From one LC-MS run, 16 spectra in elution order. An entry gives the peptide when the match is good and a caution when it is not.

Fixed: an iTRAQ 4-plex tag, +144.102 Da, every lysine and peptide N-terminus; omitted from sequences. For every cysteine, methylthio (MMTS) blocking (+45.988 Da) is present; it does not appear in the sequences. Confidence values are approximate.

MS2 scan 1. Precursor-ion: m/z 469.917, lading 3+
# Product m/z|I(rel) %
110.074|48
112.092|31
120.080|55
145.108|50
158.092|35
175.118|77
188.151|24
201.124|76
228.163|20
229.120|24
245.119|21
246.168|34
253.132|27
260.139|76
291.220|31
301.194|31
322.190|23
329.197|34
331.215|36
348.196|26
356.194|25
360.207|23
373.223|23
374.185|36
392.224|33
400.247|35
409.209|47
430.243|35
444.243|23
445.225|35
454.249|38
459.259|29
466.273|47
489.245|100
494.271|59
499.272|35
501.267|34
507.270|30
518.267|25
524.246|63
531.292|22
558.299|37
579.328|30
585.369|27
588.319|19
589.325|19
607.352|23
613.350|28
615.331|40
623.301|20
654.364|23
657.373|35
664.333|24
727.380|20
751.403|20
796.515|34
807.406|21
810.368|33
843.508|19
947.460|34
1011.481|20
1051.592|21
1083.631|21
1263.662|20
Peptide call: DLAGGGLRDFSR (confidence 98%)
Chemical formula: C57[13C]3H98N19[15N]O19; Share of listed intensity explained: 23%; Backbone bonds with an ion: 7 of 11; Source protein: Prephenate dehydrogenase/arogenate dehydrogenase family protein (DN052_02475, A0A2W1KHQ2); Species: Acidithiobacillus ferrooxidans
Peak labels:
* 175.118 = y1
* 524.246 = y4
* 454.249 = y8++
* 518.267 = y10++
* 260.139 = b1
* 373.223 = b2
* 558.299 = b5
* 615.331 = b6
* 158.092 = y1-NH3
* 947.460 = y9-NH3
* 120.080 = immonium F

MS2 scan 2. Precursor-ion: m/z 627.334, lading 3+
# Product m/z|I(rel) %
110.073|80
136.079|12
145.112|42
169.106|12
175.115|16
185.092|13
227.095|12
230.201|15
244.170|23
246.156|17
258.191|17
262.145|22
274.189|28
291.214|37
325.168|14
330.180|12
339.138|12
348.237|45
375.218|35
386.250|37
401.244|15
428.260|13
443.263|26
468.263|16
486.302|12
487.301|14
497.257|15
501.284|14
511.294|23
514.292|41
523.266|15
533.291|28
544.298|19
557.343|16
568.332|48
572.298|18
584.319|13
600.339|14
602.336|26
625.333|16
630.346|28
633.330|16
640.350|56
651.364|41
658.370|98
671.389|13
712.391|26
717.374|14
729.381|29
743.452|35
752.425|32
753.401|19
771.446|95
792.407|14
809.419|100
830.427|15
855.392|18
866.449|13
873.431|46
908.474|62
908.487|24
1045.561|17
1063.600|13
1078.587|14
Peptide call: LQGASGIHVGTM(ox)GYGK (confidence 99%)
Chemical formula: C76[13C]6H134N22[15N]2O24S; Share of listed intensity explained: 39%; Backbone bonds with an ion: 9 of 15; Source protein: Ribulose bisphosphate carboxylase (DN052_15030, A0A2W1KBX3); Species: Acidithiobacillus ferrooxidans
Peak labels:
* 291.214 = y1
* 348.237 = y2
* 511.294 = y3
* 568.332 = y4
* 873.431 = y7
* 258.191 = b1
* 386.250 = b2
* 658.370 = b6
* 771.446 = b7
* 274.189 = y1-NH3
* 584.319 = b5-NH3
* 640.350 = b6-H2O
* 230.201 = a1
* 743.452 = a7
* 110.073 = immonium H

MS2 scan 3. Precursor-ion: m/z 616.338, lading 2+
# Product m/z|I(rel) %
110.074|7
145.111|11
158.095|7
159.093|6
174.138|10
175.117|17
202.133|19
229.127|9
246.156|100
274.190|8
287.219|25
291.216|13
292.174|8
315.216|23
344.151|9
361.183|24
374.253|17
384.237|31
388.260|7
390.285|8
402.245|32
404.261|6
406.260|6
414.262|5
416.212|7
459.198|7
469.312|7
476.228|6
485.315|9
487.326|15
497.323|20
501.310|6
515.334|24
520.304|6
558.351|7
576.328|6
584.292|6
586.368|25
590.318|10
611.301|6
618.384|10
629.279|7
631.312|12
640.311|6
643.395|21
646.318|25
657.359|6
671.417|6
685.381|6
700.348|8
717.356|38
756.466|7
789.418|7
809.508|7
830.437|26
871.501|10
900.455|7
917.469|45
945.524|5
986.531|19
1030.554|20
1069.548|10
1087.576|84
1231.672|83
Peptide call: GLSLAGLDDAR (confidence 99%)
Chemical formula: C49[13C]3H90N15[15N]O18; Share of listed intensity explained: 68%; Backbone bonds with an ion: 10 of 10; Source protein: Carbamoyl phosphate synthase large chain (carB, A0A2W1K5Q4); Species: Acidithiobacillus ferrooxidans
Peak labels:
* 175.117 = y1
* 246.156 = y2
* 361.183 = y3
* 646.318 = y6
* 717.356 = y7
* 830.437 = y8
* 917.469 = y9
* 1030.554 = y10
* 202.133 = b1
* 315.216 = b2
* 402.245 = b3
* 515.334 = b4
* 586.368 = b5
* 643.395 = b6
* 756.466 = b7
* 871.501 = b8
* 986.531 = b9
* 158.095 = y1-NH3
* 229.127 = y2-NH3
* 344.151 = y3-NH3
* 629.279 = y6-NH3
* 900.455 = y9-NH3
* 384.237 = b3-H2O
* 497.323 = b4-H2O
* 174.138 = a1
* 287.219 = a2
* 374.253 = a3
* 1231.672 = precursor
* 145.111 = whole tag

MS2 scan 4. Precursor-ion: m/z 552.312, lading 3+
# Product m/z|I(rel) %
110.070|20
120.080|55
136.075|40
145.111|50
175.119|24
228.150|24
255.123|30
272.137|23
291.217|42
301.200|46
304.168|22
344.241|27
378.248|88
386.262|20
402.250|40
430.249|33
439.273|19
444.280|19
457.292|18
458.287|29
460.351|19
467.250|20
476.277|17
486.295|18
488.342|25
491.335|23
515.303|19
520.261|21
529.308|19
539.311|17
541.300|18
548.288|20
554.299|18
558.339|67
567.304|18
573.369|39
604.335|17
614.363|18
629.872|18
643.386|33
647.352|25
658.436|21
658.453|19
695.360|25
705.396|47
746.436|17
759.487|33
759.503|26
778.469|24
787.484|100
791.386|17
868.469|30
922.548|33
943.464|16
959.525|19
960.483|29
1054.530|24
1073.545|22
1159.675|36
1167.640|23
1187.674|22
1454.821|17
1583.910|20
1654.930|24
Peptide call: AKLGEYFGVINR (confidence 99%)
Chemical formula: C71[13C]6H123N19[15N]2O19; Share of listed intensity explained: 35%; Backbone bonds with an ion: 8 of 11; Source protein: Class I SAM-dependent methyltransferase (DN052_10930, A0A2W1K397); Species: Acidithiobacillus ferrooxidans
Peak labels:
* 175.119 = y1
* 402.250 = y3
* 558.339 = y5
* 705.396 = y6
* 868.469 = y7
* 1054.530 = y9
* 488.342 = b2
* 658.453 = b4
* 787.484 = b5
* 272.137 = y2-NH3
* 541.300 = y5-NH3
* 460.351 = a2
* 759.503 = a5
* 304.168 = int. FGV
* 120.080 = immonium F
* 136.075 = immonium Y
* 145.111 = whole tag

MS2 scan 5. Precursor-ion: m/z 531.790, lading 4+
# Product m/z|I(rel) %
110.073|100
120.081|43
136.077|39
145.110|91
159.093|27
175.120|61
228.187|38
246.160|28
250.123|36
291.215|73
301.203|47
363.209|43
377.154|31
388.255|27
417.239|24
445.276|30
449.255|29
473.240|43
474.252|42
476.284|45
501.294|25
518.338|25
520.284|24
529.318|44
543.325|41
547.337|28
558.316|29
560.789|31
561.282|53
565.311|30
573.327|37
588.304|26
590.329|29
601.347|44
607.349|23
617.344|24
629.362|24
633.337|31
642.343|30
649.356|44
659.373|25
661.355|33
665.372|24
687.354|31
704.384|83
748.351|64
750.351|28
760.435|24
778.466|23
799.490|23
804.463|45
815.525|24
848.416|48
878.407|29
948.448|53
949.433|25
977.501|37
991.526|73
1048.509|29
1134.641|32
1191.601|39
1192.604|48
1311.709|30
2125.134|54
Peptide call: VGGDKMDEAIVNYIRR (confidence 90%)
Chemical formula: C86[13C]6H154N26[15N]2O27S; Share of listed intensity explained: 22%; Backbone bonds with an ion: 5 of 15; Source protein: Cell shape-determining protein MreB (mreB, A0A2W1KDQ0); Species: Acidithiobacillus ferrooxidans
Peak labels:
* 175.120 = y1
* 301.203 = b2
* 991.526 = b7
* 560.789 = b8++
* 1191.601 = b9
* 704.384 = y5-NH3
* 558.316 = y9-H2O++
* 136.077 = immonium Y
* 145.110 = whole tag
* 1192.604 = b9 iso1

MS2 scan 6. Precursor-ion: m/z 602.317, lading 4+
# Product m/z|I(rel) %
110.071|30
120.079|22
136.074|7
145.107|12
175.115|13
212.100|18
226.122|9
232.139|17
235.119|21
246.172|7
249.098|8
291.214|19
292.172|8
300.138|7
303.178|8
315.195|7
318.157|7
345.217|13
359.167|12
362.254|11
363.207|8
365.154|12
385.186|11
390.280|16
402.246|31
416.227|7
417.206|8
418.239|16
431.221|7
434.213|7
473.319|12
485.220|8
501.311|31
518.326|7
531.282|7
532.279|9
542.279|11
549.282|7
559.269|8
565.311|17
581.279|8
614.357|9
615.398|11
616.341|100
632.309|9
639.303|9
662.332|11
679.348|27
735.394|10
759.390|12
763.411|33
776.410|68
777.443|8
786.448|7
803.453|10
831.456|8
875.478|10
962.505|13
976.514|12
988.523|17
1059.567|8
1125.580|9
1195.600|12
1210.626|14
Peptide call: SLGVDFPQHAPHTVPNFATAR (confidence 99%)
Chemical formula: C106[13C]3H164N31[15N]O30; Share of listed intensity explained: 57%; Backbone bonds with an ion: 14 of 20; Source protein: Histidine--tRNA ligase (hisS, A0A2W1JZY1); Species: Acidithiobacillus ferrooxidans
Peak labels:
* 418.239 = y4
* 565.311 = y5
* 679.348 = y6
* 776.410 = y7
* 875.478 = y8
* 976.514 = y9
* 1210.626 = y11
* 232.139 = b1
* 402.246 = b3
* 501.311 = b4
* 616.341 = b5
* 763.411 = b6
* 988.523 = b8
* 1125.580 = b9
* 662.332 = y6-NH3
* 759.390 = y7-NH3
* 473.319 = a4
* 235.119 = int. PH
* 434.213 = int. PQHA
* 110.071 = immonium H
* 120.079 = immonium F
* 145.107 = whole tag

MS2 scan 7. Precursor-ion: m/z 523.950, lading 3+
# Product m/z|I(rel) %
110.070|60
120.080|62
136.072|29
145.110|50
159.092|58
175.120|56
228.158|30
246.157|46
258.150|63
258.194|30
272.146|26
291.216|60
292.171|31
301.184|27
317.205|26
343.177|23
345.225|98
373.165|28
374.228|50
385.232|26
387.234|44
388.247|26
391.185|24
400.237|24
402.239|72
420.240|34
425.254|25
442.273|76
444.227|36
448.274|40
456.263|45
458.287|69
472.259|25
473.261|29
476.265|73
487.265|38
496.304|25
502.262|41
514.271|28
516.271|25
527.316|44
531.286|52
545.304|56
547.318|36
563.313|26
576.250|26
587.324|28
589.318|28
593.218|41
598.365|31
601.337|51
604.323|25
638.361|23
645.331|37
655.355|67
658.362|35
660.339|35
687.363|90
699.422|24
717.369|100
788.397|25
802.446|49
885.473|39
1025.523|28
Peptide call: LEHMLM(ox)NVPGLR (confidence 55%); LEHM(ox)LMNVPGLR (confidence 35%)
Source protein: Alpha-ketoacid dehydrogenase subunit beta (DN052_00380, A0A2W1K3X8); Species: Acidithiobacillus ferrooxidans
Peak labels (best match):
* 175.120 = y1
* 345.225 = y3
* 442.273 = y4
* 258.194 = b1
* 387.234 = b2
* 425.254 = y4-NH3
* 638.361 = y6-NH3
* 496.304 = a3
* 110.070 = immonium H
* 145.110 = whole tag

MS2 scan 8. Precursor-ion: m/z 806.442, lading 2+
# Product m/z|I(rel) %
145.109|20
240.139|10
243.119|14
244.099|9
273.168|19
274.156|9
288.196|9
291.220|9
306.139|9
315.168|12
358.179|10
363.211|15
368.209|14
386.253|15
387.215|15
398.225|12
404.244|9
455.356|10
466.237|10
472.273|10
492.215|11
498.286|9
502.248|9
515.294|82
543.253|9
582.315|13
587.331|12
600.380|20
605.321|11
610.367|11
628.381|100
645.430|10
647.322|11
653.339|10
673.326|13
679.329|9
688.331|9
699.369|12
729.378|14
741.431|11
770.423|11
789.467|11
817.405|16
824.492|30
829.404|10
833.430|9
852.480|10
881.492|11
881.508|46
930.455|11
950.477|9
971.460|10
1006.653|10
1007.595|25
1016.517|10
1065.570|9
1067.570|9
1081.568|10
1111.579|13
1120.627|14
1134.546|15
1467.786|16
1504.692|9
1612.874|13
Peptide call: QLEIPVGLSGAAAQGG (confidence 90%)
Chemical formula: C67[13C]3H118N19[15N]O23; Share of listed intensity explained: 38%; Backbone bonds with an ion: 6 of 15; Source protein: Unidentified ORF; NCBI gi: 310878 (DN052_10800, Q56292); Species: Acidithiobacillus ferrooxidans
Peak labels:
* 273.168 = b1
* 386.253 = b2
* 515.294 = b3
* 628.381 = b4
* 824.492 = b6
* 881.508 = b7
* 610.367 = b4-H2O
* 1120.627 = b10-H2O
* 600.380 = a4
* 315.168 = int. GLSG
* 145.109 = whole tag

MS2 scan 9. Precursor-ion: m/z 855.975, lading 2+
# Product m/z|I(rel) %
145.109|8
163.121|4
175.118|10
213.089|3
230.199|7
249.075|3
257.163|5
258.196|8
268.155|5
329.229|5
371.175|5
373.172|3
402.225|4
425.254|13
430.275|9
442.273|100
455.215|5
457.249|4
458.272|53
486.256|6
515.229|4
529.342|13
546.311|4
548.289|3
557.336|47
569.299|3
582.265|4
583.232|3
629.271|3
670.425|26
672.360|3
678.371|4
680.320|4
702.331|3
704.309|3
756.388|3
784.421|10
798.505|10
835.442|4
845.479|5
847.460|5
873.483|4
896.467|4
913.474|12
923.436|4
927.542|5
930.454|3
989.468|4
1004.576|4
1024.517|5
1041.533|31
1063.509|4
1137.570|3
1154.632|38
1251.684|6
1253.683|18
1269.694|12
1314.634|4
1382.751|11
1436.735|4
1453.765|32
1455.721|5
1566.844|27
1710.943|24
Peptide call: IAEVIQENLDPAVR (confidence 99%)
Chemical formula: C72[13C]3H127N20[15N]O24; Share of listed intensity explained: 77%; Backbone bonds with an ion: 10 of 13; Source protein: Phosphate acyltransferase (plsX, A0A2W1JZQ8); Species: Acidithiobacillus ferrooxidans
Peak labels:
* 175.118 = y1
* 442.273 = y4
* 784.421 = y7
* 913.474 = y8
* 457.249 = y8++
* 1041.533 = y9
* 1253.683 = y11
* 1382.751 = y12
* 1453.765 = y13
* 258.196 = b1
* 329.229 = b2
* 458.272 = b3
* 557.336 = b4
* 670.425 = b5
* 927.542 = b7
* 1154.632 = b9
* 1269.694 = b10
* 257.163 = y2-NH3
* 425.254 = y4-NH3
* 1024.517 = y9-NH3
* 1137.570 = y10-NH3
* 569.299 = y10-NH3++
* 1436.735 = y13-NH3
* 1251.684 = b10-H2O
* 230.199 = a1
* 430.275 = a3
* 529.342 = a4
* 847.460 = precursor-NH3++
* 1710.943 = precursor
* 213.089 = int. DP
* 145.109 = whole tag

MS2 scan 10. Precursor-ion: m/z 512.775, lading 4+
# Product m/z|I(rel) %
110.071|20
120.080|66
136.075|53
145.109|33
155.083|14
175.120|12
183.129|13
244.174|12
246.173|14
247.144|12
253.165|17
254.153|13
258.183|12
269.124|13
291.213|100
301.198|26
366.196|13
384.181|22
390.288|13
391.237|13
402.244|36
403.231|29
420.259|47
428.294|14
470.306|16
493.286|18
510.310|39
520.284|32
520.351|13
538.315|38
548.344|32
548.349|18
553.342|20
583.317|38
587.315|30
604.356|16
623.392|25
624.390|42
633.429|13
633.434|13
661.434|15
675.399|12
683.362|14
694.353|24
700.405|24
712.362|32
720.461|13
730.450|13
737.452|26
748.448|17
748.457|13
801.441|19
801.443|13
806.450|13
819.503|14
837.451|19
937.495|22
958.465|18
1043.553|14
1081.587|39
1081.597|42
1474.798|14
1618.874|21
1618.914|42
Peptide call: VFEYFGPGVAHLSVPER (confidence 90%)
Chemical formula: C94[13C]3H142N23[15N]O25; Share of listed intensity explained: 24%; Backbone bonds with an ion: 7 of 16; Source protein: Aconitate hydratase A (DN052_06115, A0A2W1K6Y0); Species: Acidithiobacillus ferrooxidans
Peak labels:
* 175.120 = y1
* 587.315 = y5
* 700.405 = y6
* 837.451 = y7
* 244.174 = b1
* 520.284 = b3
* 683.362 = b4
* 937.495 = b16++
* 384.181 = y3-NH3
* 254.153 = int. PGV
* 110.071 = immonium H
* 120.080 = immonium F
* 136.075 = immonium Y
* 145.109 = whole tag

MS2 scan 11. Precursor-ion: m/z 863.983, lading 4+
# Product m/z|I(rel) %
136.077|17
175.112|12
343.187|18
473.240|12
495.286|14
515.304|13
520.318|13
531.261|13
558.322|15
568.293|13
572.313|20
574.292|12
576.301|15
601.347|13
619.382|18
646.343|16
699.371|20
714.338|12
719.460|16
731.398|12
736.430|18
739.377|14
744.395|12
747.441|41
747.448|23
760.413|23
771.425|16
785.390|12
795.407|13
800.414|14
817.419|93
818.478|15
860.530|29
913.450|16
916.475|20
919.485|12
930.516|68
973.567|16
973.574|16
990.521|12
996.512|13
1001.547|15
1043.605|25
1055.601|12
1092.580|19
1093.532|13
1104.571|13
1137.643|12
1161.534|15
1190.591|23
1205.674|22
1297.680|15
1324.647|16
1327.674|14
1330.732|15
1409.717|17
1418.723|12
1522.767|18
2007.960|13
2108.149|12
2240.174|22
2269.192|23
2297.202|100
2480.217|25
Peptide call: KAMQIITGAQRPMFYTGGGIILGNASEALR (confidence 90%)
Chemical formula: C147[13C]6H254N42[15N]2O42S2; Share of listed intensity explained: 37%; Backbone bonds with an ion: 9 of 29; Source protein: Acetolactate synthase (ilvB, B7J641); Species: Acidithiobacillus ferrooxidans
Peak labels:
* 646.343 = y6
* 817.419 = y8
* 930.516 = y9
* 1043.605 = y10
* 619.382 = b3
* 747.441 = b4
* 860.530 = b5
* 2240.174 = b18
* 2297.202 = b19
* 1205.674 = b20++
* 2108.149 = b16-H2O
* 136.077 = immonium Y

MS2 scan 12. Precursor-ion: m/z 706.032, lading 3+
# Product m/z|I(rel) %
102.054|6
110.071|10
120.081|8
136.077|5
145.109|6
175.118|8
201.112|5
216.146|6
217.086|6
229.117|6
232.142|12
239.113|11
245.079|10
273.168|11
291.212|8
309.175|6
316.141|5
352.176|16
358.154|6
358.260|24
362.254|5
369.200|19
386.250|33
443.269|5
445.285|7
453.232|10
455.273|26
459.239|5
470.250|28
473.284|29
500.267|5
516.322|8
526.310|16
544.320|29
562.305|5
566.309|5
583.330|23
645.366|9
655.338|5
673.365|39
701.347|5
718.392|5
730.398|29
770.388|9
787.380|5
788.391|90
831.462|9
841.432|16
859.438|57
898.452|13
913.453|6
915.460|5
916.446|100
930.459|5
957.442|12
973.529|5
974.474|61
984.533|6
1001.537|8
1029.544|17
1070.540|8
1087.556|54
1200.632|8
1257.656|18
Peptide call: AGLSAEDAGILDEFLTHGR (confidence 99%)
Chemical formula: C89[13C]3H146N25[15N]O31; Share of listed intensity explained: 86%; Backbone bonds with an ion: 18 of 18; Source protein: Pyridine nucleotide-disulfide oxidoreductase (DN052_12750, A0A2W1KCZ1); Species: Acidithiobacillus ferrooxidans
Peak labels:
* 175.118 = y1
* 232.142 = y2
* 369.200 = y3
* 470.250 = y4
* 583.330 = y5
* 730.398 = y6
* 974.474 = y8
* 1087.556 = y9
* 1200.632 = y10
* 216.146 = b1
* 273.168 = b2
* 386.250 = b3
* 473.284 = b4
* 544.320 = b5
* 673.365 = b6
* 788.391 = b7
* 859.438 = b8
* 916.446 = b9
* 1029.544 = b10
* 1257.656 = b12
* 352.176 = y3-NH3
* 566.309 = y5-NH3
* 957.442 = y8-NH3
* 1070.540 = y9-NH3
* 913.453 = y17-H2O++
* 455.273 = b4-H2O
* 526.310 = b5-H2O
* 770.388 = b7-H2O
* 841.432 = b8-H2O
* 898.452 = b9-H2O
* 358.260 = a3
* 645.366 = a6
* 1001.537 = a10
* 229.117 = int. LD
* 239.113 = int. TH
* 245.079 = int. ED
* 102.054 = immonium E
* 110.071 = immonium H
* 120.081 = immonium F
* 145.109 = whole tag

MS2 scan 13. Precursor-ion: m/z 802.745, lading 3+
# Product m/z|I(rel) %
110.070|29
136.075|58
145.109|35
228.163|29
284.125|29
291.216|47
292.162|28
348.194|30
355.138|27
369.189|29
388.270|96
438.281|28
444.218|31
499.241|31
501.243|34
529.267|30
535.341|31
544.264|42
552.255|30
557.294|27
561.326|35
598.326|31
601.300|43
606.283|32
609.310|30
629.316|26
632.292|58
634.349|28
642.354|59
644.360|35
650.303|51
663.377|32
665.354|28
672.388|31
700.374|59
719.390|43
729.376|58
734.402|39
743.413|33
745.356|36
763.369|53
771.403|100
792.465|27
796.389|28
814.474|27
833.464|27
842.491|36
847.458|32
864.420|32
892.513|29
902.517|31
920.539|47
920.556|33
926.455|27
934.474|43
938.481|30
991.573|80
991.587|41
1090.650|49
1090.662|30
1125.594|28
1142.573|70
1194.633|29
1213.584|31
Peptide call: TPEGLEYTGTAGNELMFIYR (confidence 90%)
Chemical formula: C105[13C]3H164N25[15N]O34S; Share of listed intensity explained: 21%; Backbone bonds with an ion: 8 of 19; Source protein: Major outer membrane protein 40 (omp40, Q9Z4J5); Species: Acidithiobacillus ferrooxidans
Peak labels:
* 598.326 = y4
* 729.376 = y5
* 1142.573 = y9
* 1213.584 = y10
* 529.267 = b4
* 642.354 = b5
* 771.403 = b6
* 934.474 = b7
* 136.075 = immonium Y
* 145.109 = whole tag

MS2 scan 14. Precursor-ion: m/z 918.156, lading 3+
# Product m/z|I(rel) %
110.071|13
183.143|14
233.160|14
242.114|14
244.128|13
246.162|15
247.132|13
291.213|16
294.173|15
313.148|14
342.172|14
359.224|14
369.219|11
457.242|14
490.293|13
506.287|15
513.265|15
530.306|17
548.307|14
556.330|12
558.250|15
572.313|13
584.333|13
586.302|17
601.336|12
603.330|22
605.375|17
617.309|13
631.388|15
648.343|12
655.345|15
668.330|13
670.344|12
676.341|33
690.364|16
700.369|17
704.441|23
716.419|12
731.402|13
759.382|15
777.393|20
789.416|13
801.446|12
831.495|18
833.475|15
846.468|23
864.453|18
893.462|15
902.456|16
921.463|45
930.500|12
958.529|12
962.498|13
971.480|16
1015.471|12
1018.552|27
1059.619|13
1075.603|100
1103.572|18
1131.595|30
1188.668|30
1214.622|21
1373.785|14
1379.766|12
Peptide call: TPFGETSGPLTFGQLGGQEVVFIAR (confidence 90%)
Chemical formula: C123[13C]3H194N31[15N]O37; Share of listed intensity explained: 34%; Backbone bonds with an ion: 10 of 24; Source protein: Probable S-methyl-5'-thioinosine phosphorylase (DN052_06390, A0A2W1KTS8); Species: Acidithiobacillus ferrooxidans
Peak labels:
* 605.375 = y5
* 704.441 = y6
* 833.475 = y7
* 1018.552 = y9
* 1075.603 = y10
* 1188.668 = y11
* 1103.572 = y21++
* 676.341 = b5
* 777.393 = b6
* 1131.595 = b10
* 759.382 = b6-H2O
* 1214.622 = b11-H2O
* 648.343 = a5
* 242.114 = int. SGP

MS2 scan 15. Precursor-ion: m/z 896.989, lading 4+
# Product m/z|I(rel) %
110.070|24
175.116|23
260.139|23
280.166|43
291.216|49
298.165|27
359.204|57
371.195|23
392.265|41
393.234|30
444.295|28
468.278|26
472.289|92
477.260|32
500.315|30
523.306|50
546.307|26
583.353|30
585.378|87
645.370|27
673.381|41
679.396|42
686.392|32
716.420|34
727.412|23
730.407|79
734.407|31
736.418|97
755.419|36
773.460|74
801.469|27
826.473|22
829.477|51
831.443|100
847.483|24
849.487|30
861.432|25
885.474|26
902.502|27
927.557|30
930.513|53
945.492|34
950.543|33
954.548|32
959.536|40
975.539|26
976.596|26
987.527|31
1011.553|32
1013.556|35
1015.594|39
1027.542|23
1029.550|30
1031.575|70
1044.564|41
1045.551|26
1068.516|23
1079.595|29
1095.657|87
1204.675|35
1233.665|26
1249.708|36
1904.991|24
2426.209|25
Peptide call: FAGGPVGVESLAAAIGEERGTIEDVLEPFLIQR (confidence 90%)
Chemical formula: C158[13C]3H258N41[15N]O50; Share of listed intensity explained: 24%; Backbone bonds with an ion: 10 of 32; Source protein: Holliday junction branch migration complex subunit RuvB (ruvB, A0A1S6GPV4); Species: Acidithiobacillus ferrooxidans
Peak labels:
* 175.116 = y1
* 773.460 = y6
* 902.502 = y7
* 1015.594 = y8
* 736.418 = y12++
* 477.260 = b4
* 673.381 = b6
* 730.407 = b7
* 829.477 = b8
* 1045.551 = b10
* 885.474 = y7-NH3
* 727.412 = y12-H2O++
* 1027.542 = b10-H2O
* 371.195 = int. AIGE
Probable co-eluting peptide: DVLLMDVTPLSLGIETLGGVMTK [z=3] - y1 291.216, b2 359.204, y2 392.265, b3 472.289, y3 523.306, b4 585.378, y5 679.396, b5 716.420, b6 831.443, b7 930.513, y8 950.543, y9 1079.595

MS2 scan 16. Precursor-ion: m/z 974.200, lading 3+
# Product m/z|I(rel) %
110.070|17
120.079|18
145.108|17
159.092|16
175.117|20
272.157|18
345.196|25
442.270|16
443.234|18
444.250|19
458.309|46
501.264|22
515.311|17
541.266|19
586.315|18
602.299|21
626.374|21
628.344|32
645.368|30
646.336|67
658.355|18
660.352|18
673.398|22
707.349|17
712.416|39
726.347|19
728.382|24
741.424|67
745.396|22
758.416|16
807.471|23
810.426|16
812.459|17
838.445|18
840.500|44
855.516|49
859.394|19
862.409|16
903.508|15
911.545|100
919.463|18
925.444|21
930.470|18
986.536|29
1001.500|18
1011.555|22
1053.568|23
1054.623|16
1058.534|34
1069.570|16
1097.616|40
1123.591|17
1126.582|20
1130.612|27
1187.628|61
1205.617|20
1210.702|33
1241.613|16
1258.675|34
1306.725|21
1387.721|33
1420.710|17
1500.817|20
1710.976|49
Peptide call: LSLPADVAWLPILEAGGSMPLPPYIR (confidence 99%)
Chemical formula: C135[13C]3H218N31[15N]O35S; Share of listed intensity explained: 42%; Backbone bonds with an ion: 15 of 25; Source protein: S-adenosylmethionine:tRNA ribosyltransferase-isomerase (queA, B5EK09); Species: Acidithiobacillus ferrooxidans
Peak labels:
* 175.117 = y1
* 645.368 = y5
* 855.516 = y7
* 986.536 = y8
* 1130.612 = y10
* 1187.628 = y11
* 1258.675 = y12
* 1387.721 = y13
* 1500.817 = y14
* 458.309 = b3
* 741.424 = b6
* 840.500 = b7
* 911.545 = b8
* 1097.616 = b9
* 1210.702 = b10
* 628.344 = y5-NH3
* 1241.613 = y12-NH3
* 903.508 = y17-H2O++
* 159.092 = immonium W

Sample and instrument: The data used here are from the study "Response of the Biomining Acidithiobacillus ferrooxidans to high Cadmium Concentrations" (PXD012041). Sample from Acidithiobacillus ferrooxidans ATCC 53993. Sample details: strain: ATCC 53993; material: cells; itraq mix: control (114), adapted to 100 mM CdSO4 (115), 60 min shock in 75 mM CdSO4 (116). Proteins were cut into peptides with trypsin. Measured on TripleTOF 5600.